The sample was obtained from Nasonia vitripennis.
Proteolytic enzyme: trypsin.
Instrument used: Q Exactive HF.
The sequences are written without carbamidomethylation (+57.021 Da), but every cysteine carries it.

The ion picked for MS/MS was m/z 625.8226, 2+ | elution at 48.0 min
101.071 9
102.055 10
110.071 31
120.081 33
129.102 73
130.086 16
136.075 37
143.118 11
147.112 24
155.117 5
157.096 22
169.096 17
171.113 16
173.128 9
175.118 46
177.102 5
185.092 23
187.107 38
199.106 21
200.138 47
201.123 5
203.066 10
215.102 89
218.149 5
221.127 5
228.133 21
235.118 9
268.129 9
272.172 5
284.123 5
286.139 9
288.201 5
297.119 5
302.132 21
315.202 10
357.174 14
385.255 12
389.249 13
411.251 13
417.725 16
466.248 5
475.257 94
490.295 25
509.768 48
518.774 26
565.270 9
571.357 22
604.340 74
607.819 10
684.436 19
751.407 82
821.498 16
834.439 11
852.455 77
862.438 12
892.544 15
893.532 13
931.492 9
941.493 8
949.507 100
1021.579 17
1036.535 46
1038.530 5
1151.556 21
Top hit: VDSPTFNTTLR, probability 99%
Mods: none; Formula: C54H87N15O19; Error: +0.3 ppm; Explained intensity: 65%; Measured neutral mass: 1249.631 Da; Order not fixed by the main ion series: none
Explained peaks: y1 175.118, y2 288.201, y3 389.249, y4 490.295, y5 604.340, y6 751.407, y7 852.455, y8 949.507, y8^2 475.257, y9 1036.535, y9^2 518.774, y10 1151.556, b2 215.102, b3 302.132, y7-18 834.439, y7-18^2 417.725, y8-18 931.492, y8-18^2 466.248, y9-18^2 509.768, b3-18 284.123, a2 187.107, internal SP-28 157.096, internal PT-28 171.113, internal SP 185.092, internal PT 199.106, internal DS 203.066, internal SPT-18 268.129, internal SPT 286.139, imm F 120.081
Likely interfering peptide: NIEAHLSVPLR (2+, m/z 624.86): b2 228.133, b3 357.174, y3 385.255, b5 565.270, y5 571.357, y6 684.436, y7 821.498, y9 1021.579